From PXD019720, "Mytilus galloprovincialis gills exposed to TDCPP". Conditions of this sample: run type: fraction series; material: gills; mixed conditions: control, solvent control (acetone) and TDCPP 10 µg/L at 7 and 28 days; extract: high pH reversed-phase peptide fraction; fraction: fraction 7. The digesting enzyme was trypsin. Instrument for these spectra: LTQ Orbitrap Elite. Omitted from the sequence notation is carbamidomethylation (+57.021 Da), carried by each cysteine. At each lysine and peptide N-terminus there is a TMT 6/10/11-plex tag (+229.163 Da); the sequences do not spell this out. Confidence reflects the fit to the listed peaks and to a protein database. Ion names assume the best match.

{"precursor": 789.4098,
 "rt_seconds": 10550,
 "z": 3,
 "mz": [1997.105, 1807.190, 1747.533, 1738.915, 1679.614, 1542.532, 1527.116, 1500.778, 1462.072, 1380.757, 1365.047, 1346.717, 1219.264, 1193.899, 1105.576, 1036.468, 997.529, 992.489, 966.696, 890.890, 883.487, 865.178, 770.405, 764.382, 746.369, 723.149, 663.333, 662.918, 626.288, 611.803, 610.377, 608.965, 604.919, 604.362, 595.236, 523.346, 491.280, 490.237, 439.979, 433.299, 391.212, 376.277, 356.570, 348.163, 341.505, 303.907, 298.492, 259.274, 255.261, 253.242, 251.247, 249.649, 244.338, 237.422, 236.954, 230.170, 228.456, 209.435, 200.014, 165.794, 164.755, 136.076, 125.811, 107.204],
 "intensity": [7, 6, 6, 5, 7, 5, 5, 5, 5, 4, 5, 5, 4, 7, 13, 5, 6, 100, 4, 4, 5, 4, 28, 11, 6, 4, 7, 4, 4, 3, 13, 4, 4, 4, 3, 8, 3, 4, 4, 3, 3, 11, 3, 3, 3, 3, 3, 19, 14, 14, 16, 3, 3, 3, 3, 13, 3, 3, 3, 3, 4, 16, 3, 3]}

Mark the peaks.
376.28: y1 +K | 523.35: y2 +F | 610.38: y3 +S | 770.41: y4 +C | 883.49: y5 +I | 997.53: y6 +N | 663.33: b4 | 764.38: b5 +T | 992.49: b7 +LD | 1105.58: b8 +I | 746.37: b5-18 | 136.08: imm. Y | 230.17: tag ion

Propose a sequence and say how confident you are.
#1 VCSSTLDIYTNICSFK	firm

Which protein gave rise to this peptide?
Fibrillin 1 (MGAL_10B036187, A0A8B6GUZ8), residues 1118 to 1133.

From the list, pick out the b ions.
b4, b5, b7 and b8.